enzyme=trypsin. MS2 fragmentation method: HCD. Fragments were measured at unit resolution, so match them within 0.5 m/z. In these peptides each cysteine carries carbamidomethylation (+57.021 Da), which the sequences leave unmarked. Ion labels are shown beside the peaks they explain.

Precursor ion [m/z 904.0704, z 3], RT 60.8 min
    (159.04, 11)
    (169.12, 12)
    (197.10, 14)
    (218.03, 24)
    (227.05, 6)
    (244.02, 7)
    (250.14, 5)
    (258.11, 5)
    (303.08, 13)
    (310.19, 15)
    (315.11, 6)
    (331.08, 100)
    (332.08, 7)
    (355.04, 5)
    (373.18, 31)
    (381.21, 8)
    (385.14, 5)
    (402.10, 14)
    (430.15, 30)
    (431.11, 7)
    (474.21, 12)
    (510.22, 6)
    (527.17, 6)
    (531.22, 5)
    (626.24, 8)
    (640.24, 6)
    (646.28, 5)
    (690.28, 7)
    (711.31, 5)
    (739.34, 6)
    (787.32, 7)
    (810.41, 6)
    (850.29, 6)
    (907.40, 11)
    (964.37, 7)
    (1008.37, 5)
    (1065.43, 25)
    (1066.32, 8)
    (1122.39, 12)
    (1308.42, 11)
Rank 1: none found
Measured neutral mass: 2709.189 Da